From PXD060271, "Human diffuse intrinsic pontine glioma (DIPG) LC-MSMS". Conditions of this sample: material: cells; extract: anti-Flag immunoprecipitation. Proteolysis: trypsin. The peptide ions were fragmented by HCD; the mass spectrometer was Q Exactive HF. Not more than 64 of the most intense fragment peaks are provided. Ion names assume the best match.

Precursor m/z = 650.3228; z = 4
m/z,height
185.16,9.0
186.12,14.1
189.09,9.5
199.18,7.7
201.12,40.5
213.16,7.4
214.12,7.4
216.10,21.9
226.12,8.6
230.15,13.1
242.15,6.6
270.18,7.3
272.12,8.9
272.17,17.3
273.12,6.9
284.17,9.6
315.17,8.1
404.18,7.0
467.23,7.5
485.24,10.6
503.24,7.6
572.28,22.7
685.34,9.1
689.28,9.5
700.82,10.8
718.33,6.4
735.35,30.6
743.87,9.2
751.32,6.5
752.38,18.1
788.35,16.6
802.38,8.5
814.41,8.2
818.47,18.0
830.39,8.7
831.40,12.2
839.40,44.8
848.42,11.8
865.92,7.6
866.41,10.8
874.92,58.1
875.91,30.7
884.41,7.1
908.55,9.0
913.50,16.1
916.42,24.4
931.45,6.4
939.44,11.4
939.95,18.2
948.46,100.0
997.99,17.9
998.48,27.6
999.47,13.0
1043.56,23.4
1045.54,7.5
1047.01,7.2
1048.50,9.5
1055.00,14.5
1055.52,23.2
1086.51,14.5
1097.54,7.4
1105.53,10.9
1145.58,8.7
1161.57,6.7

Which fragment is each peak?
y2 (284.17), y4 (485.24), y5 (572.28), y6 (735.35), y7 (848.42), y10 (1145.58), y13++ (752.38), y14++ (839.40), y15++ (874.92), y16++ (948.46), y17++ (997.99), y18++ (1055.00), y19++ (1105.53), b2 (201.12), y4-H2O (467.23), y6-NH3 (718.33), y7-NH3 (831.40), y13-NH3++ (743.87), y14-H2O++ (830.39), y15-H2O++ (865.92), y15-NH3++ (866.41), y16-H2O++ (939.44), y16-NH3++ (939.95), b7-H2O (685.34), b19-H2O++ (1048.50), internal VI-CO (185.16), internal NV-CO (186.12), internal ST (189.09), internal VI (213.16), internal NV (214.12), internal TN (216.10), internal TNV (315.17), internal STTN (404.18)

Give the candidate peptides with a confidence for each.
#1 SLSTTNVFAC[Propionamide]SDRPTVIYSSNHK | 90%

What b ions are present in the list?
b2.